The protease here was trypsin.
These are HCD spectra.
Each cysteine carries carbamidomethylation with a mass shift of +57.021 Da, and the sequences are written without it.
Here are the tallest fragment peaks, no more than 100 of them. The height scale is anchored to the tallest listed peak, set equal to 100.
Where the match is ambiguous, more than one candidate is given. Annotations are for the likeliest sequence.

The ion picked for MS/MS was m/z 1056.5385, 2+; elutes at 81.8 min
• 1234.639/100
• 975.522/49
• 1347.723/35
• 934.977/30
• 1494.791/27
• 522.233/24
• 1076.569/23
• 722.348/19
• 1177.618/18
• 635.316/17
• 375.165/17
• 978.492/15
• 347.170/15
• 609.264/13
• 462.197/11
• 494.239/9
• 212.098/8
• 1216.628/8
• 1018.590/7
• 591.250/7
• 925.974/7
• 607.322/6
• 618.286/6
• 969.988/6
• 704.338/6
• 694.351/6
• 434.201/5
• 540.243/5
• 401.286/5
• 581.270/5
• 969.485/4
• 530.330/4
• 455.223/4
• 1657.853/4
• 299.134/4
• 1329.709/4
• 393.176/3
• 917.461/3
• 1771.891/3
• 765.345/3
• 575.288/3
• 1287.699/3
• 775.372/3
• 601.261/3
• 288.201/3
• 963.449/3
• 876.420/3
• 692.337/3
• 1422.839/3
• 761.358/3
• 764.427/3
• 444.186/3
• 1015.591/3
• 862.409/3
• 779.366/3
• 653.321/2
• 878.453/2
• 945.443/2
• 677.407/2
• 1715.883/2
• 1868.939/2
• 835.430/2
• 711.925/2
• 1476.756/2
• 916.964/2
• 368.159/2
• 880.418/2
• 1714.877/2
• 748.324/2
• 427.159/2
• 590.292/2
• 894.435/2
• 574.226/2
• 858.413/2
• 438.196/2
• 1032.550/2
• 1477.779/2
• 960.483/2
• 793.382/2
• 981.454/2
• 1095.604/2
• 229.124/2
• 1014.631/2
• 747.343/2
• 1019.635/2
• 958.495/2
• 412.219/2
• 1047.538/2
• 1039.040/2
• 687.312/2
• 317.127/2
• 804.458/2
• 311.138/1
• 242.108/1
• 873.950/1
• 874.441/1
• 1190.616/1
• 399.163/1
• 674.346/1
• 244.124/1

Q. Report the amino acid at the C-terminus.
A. R, that is, arginine.

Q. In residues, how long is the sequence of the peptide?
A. Its length is 19 residues.

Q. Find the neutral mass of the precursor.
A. 2111.062 Da, the result of (m/z minus 1.00728) times 2.

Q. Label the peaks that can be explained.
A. y2 288.201 | y3 401.286 | y4 530.330 | y6 764.427 | y8 975.522 | y9 1076.569 | y10 1177.618 | y11 1234.639 | y12 1347.723 | y13 1494.791 | y14 1657.853 | y15 1714.877 | y16 1771.891 | y17 1868.939 | y17 2+ 934.977 | y18 2+ 978.492 | b5 455.223 | b6 618.286 | y8-NH3 958.495 | y11-H2O 1216.628 | y12-H2O 1329.709 | y17-H2O 2+ 925.974 | y18-H2O 2+ 969.485 | y18-NH3 2+ 969.988 | b7-H2O 747.343 | a6 590.292 | precursor-H2O 2+ 1047.538 | internal-PNS 299.134 | internal-YF 311.138 | internal-GYF 368.159 | internal-PGGY 375.165 | internal-PGGYF 522.233 | internal-PGGYFI 635.316 | y15 M+1 1715.883

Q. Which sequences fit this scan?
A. [Carbamyl]-LSPGGYFIGTTPNSFELIR (prob. 0.99)

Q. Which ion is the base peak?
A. What appears at m/z 1234.639 is y11, namely the last 11 residues (GTTPNSFELIR), charge 1+.

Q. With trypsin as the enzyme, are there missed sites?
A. Zero.

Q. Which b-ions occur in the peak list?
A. b5 and b6.